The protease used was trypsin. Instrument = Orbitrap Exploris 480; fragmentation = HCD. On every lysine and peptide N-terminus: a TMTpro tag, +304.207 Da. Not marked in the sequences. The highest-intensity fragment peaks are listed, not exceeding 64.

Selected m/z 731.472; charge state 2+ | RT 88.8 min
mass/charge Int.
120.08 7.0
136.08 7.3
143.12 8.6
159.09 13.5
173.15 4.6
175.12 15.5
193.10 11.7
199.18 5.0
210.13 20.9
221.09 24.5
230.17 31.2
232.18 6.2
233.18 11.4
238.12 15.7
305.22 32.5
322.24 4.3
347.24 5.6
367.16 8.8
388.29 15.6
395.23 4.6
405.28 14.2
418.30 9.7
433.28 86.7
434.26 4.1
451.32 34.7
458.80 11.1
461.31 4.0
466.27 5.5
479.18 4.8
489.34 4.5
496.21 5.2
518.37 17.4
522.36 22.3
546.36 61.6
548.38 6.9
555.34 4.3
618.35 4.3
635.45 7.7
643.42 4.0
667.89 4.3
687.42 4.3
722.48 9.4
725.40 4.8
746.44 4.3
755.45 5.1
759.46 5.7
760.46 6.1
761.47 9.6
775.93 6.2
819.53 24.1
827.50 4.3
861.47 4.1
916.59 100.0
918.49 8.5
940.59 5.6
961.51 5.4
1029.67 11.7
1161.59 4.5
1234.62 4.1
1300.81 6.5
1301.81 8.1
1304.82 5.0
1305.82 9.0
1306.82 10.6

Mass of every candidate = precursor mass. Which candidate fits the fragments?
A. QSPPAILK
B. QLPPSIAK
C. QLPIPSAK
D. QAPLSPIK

Option B: QLPPSIAK. How many b and y ions match? 3 for A, 13 for B, 10 for C and 3 for D.

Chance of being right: 99%
Identified fragments:
* 305.22 = cleaved tag
* 395.23 = int(LPPS)
* 405.28 = a1
* 433.28 = b1
* 451.32 = y1
* 458.80 = y6(2+)
* 466.27 = int(PPSIA)
* 518.37 = a2
* 522.36 = y2
* 546.36 = b2
* 635.45 = y3
* 643.42 = b3
* 722.48 = y4
* 819.53 = y5
* 827.50 = b5
* 916.59 = y6
* 940.59 = b6
* 1029.67 = y7